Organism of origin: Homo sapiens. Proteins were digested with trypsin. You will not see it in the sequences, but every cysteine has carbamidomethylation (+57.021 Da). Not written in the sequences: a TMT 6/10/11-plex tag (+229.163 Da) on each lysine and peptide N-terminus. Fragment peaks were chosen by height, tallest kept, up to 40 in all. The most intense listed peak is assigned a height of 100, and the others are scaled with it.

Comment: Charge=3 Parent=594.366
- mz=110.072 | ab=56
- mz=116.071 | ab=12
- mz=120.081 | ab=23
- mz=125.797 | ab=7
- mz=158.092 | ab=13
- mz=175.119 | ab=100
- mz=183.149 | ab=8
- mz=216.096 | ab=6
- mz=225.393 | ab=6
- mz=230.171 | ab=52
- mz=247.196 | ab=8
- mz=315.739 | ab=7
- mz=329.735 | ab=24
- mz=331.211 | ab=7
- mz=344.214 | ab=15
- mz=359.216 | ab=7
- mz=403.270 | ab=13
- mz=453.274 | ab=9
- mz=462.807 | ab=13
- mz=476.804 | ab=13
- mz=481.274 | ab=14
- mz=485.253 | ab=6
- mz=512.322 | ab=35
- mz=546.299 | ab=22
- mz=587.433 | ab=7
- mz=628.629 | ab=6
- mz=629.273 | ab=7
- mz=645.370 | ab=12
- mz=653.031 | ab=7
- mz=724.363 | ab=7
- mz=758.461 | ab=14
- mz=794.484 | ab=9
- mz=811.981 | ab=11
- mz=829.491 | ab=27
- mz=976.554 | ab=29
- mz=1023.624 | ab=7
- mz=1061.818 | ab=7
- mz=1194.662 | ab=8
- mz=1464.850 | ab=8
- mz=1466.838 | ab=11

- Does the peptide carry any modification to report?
  No modifications to list.

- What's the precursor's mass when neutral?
  Applying (m/z − 1.00728) × 3 yields 1780.076 Da.

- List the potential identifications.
  KAFFALVTNGVR (near certain, 99%)

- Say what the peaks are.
  immonium F (120.08), y(1)-NH3 (158.09), y(1) (175.12), internal TN (216.10), whole tag (230.17), b(2)²⁺ (329.74), y(3) (331.21), b(3)²⁺ (403.27), b(4)²⁺ (476.80), b(5)²⁺ (512.32), y(5) (546.30), b(1) (587.43), y(6) (645.37), y(7) (758.46), y(8) (829.49), y(9) (976.55), b(5) (1023.62), y(11) (1194.66)

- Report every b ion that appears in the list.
  b1, b2, b3, b4 and b5.

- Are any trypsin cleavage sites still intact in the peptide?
  Yes: after K1 (1 in all).

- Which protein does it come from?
  5'-AMP-activated protein kinase subunit gamma-1 (PRKAG1, P54619), residues 59 to 70.

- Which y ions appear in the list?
  y1, y3, y5, y6, y7, y8, y9 and y11.